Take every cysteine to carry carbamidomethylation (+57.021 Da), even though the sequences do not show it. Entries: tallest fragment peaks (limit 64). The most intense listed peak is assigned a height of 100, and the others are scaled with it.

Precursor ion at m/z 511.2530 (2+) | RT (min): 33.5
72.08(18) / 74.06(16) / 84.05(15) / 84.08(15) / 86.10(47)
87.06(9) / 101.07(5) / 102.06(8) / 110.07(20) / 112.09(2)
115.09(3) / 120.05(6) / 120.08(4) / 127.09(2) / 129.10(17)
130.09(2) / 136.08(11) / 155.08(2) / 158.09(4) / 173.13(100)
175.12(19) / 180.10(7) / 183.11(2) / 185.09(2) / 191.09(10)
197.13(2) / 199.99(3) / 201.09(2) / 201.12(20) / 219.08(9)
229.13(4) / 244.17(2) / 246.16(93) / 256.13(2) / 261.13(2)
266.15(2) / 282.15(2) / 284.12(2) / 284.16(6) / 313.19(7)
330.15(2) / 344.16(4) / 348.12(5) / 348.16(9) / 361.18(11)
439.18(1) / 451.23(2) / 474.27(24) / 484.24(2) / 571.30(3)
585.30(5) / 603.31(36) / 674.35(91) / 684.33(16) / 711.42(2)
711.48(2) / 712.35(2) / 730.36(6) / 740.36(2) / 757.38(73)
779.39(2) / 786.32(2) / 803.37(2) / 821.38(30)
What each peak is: 84.05: Imm-E-H2O; 86.10: Imm-L/I; 102.06: Imm-E; 112.09: Imm-R-NH3; 158.09: y1-NH3; 173.13: a2; 175.12: y1; 183.11: b2-H2O; 191.09: int. M[Oxidation]A-CO; 201.09: int. AE; 201.12: b2; 219.08: int. M[Oxidation]A; 229.13: y2-NH3; 246.16: y2; 261.13: int. LM[Oxidation]; 284.16: b3-CH4SO; 330.15: b3-H2O; 344.16: y3-NH3; 348.12: int. M[Oxidation]AE; 348.16: b3; 361.18: y3; 474.27: y4; 484.24: b5-CH4SO; 585.30: y5-H2O; 603.31: y5; 674.35: y6; 712.35: b7-CH4SO; 757.38: y7-CH4SO; 803.37: y7-H2O; 821.38: y7
Plausible peptides:
1. SLM[Oxidation]AEIDAR	secure
Mods: oxidation on M3; Elemental formula: C41H72N12O16S; Monoisotopic mass: 1020.4910 Da; Share of listed intensity explained: 77%; Bonds covered: 7 of 8

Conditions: Species sampled: Schistosoma mansoni. Sample conditions: material: esophageal fragment; time: adult, 45 days after mouse infection. Protease for the digest: trypsin.